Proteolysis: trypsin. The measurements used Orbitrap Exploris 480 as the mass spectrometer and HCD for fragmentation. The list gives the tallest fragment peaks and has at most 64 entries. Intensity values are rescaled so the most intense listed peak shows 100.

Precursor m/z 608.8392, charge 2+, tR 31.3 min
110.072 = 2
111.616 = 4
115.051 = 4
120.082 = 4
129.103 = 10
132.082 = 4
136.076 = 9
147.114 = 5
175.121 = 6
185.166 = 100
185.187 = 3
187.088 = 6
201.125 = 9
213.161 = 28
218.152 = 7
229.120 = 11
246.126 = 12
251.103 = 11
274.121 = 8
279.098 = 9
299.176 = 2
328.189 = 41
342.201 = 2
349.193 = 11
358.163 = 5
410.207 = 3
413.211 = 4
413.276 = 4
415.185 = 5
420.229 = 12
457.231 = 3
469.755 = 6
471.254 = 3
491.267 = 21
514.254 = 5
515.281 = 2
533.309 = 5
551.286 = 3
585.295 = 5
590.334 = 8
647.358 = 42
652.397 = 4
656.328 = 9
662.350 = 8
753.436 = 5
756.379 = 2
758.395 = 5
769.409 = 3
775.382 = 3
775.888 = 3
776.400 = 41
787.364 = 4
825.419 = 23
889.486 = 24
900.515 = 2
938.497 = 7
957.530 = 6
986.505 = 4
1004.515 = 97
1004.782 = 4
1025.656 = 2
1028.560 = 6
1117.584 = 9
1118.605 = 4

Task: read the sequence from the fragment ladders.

The precursor has m/z 608.8392 and charge 2+, which gives a neutral mass of 1215.664 Da.

y ions in order from the C-terminus, measured from water plus a proton (19.018):
y1 147.114: +128.096 = K
y2 218.152: +71.038 = A
y3 349.193: +131.041 = M
y4 420.229: +71.036 = A
y5 491.267: +71.038 = A
y6 590.334: +99.067 = V
y7 647.358: +57.024 = G
y8 776.400: +129.042 = E
y9 889.486: +113.086 = L/I
y10 1004.515: +115.029 = D
Mass difference, last y ion to MH+: 212.16 = tentatively L/I + V, order unknown

b ladder as read from the N-terminus, with a proton (1.007) as the base:
b2 213.161: +212.154 = tentatively L/I + V, order unknown
b3 328.189: +115.028 = D

Together the steps give <212.154>DLEGVAAMAK, with each open stretch written as its mass. Each L may be isoleucine.

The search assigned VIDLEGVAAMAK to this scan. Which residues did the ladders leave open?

Gap 212.154 -> VI (212.152)
Calculated mass 1215.653 Da; observed 1215.664 Da.

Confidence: very high, 99%
Ions assigned: 147.114: y1 | 218.152: y2 | 349.193: y3 | 420.229: y4 | 491.267: y5 | 590.334: y6 | 647.358: y7 | 776.400: y8 | 889.486: y9 | 1004.515: y10 | 213.161: b2 | 328.189: b3 | 129.103: y1-H2O | 201.125: y2-NH3 | 758.395: y8-H2O | 986.505: y10-H2O | 185.166: a2 | 229.120: internal ID | 274.121: internal AAM | 299.176: internal GVAA | 358.163: internal DLE | 415.185: internal DLEG